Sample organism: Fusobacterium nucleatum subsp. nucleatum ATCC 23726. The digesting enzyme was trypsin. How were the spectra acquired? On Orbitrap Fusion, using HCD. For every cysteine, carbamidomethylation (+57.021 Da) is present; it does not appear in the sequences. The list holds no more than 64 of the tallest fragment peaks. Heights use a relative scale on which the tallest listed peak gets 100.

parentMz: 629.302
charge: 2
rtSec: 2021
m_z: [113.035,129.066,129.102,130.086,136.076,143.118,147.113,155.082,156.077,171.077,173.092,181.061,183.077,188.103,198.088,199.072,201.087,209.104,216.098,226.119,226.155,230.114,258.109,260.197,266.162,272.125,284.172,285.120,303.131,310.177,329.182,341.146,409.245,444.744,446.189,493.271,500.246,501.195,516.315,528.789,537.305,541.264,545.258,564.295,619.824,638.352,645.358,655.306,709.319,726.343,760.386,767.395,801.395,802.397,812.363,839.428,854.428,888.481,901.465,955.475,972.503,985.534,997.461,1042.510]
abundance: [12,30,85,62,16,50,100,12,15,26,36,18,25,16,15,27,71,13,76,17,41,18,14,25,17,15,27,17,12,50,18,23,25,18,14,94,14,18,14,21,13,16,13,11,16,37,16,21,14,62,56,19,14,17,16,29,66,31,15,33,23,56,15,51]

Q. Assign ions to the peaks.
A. {"147.11": "y1+", "129.10": "y1-H2O+", "216.10": "b2+", "854.43": "y7+", "130.09": "y1-NH3+", "1042.51": "y9+", "310.18": "y2+", "638.35": "y5+", "955.48": "y8+", "199.07": "b2-NH3+", "409.25": "y3+", "767.40": "y6+", "329.18": "int TQV", "285.12": "b3-H2O+", "136.08": "imm Y", "188.10": "a2+", "198.09": "b2-H2O+", "446.19": "int SETQ", "537.31": "y4+", "303.13": "b3+"}

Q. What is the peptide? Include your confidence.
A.
1. TNSTSETQVYK [0.99]
Probable co-eluting peptide: EAAPKDEANAIK/2 at m/z 628.83, with b2+ 201.09, y2+ 260.20, b3+ 272.13, y5+ 516.32, y6+ 645.36, y7+ 760.39, y8+ 888.48, y9+ 985.53, b10+ 997.46